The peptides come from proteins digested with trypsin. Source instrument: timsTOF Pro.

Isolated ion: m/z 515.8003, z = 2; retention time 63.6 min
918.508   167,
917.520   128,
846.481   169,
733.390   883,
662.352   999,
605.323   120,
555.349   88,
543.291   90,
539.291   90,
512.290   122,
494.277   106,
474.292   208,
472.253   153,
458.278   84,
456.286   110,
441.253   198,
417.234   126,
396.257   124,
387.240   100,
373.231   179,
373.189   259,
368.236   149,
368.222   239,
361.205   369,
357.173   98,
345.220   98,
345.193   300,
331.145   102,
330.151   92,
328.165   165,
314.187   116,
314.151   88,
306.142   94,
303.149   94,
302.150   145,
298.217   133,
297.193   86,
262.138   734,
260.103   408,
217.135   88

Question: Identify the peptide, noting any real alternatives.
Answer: LALAGMLVDK (almost certain, 99%)

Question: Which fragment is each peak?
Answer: [(262.138, "y2 +DK"), (361.205, "y3 +V"), (474.292, "y4 +L"), (605.323, "y5 +M"), (662.352, "y6 +G"), (733.390, "y7 +A"), (846.481, "y8 +L"), (917.520, "y9 +A"), (298.217, "b3 +LAL"), (456.286, "y4-H2O"), (539.291, "b6-H2O"), (373.189, "LAGM internal")]

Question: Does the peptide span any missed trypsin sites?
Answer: No missed sites.